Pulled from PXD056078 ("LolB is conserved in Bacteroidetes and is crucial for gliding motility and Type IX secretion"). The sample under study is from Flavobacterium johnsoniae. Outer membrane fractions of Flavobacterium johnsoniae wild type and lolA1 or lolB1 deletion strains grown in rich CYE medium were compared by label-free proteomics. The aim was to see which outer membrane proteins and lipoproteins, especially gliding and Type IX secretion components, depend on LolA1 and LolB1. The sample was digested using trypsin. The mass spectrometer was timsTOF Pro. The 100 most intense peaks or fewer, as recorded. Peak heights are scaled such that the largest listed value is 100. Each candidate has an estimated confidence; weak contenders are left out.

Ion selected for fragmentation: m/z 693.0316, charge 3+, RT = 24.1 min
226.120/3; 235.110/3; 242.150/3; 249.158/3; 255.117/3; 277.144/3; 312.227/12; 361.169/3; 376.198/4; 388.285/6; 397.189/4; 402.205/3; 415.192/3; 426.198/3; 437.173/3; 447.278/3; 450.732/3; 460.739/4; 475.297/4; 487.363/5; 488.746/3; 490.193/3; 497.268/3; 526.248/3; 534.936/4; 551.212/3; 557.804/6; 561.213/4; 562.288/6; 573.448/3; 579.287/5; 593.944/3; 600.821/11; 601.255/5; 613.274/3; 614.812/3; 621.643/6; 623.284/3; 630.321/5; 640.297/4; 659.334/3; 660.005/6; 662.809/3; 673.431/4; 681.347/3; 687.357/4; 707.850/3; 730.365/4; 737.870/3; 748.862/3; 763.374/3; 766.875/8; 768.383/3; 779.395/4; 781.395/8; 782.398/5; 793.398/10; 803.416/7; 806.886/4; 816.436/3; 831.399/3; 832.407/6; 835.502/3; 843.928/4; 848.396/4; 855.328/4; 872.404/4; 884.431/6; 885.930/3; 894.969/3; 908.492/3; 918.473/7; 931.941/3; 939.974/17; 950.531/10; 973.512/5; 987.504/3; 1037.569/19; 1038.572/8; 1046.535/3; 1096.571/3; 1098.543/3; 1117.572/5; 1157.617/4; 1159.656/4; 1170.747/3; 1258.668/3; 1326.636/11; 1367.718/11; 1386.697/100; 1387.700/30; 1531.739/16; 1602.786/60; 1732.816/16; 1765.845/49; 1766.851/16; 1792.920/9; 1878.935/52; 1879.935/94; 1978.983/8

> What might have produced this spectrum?
VVLYAGNKDAQHSYIEAAK
Match confidence: high
Other contenders: none found

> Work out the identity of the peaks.
312.227 is b3; 415.192 is int(GNKD); 450.732 is y8-H2O^2+; 475.297 is b4; 660.005 is y18^3+; 687.357 is precursor-NH3^3+; 737.870 is y13^2+; 781.395 is y7; 782.398 is y7 isotope; 793.398 is y15-NH3^2+; 885.930 is b16-H2O^2+; 918.473 is y8; 939.974 is y17^2+; 1046.535 is y9; 1117.572 is y10; 1531.739 is y14; 1602.786 is y15; 1765.845 is y16; 1766.851 is y16 isotope; 1878.935 is y17; 1879.935 is y17 isotope